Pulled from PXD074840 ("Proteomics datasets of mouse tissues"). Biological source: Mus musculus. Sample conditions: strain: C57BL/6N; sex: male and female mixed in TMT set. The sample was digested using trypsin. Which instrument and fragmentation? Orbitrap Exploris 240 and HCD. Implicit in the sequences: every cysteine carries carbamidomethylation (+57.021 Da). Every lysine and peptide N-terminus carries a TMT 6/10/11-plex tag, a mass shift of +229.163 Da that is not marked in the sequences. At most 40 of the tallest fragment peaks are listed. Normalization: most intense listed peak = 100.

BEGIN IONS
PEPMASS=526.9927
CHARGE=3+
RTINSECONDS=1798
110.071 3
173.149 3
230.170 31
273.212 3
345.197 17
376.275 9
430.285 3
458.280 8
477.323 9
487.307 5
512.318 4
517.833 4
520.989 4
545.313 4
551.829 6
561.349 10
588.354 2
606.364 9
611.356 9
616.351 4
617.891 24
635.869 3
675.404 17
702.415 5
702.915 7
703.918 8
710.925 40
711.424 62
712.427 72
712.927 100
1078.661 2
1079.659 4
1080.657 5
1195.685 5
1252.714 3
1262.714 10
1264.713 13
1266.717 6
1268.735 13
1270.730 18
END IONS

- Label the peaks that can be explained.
  376.275 = y_1 +K, 477.323 = y_2 +T, 606.364 = y_3 +E, 517.833 = y_5++ +AK, 561.349 = y_6++ +S, 617.891 = y_7++ +L, 345.197 = b_1 +D, 458.280 = b_2 +L, 545.313 = b_3 +S, 616.351 = b_4 +A, 487.307 = b_5++ +K, 551.829 = b_6++ +E, 588.354 = y_3-H2O, 430.285 = a_2, 520.989 = prec-H2O+++, 230.170 = cleaved tag

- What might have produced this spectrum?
  DLSAKETK (99%)

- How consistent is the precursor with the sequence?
  The calculated m/z is 526.9938, so the error is -2.2 ppm.

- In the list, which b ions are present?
  b1, b2, b3, b4, b5 and b6.

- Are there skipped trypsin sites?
  1 (after K5).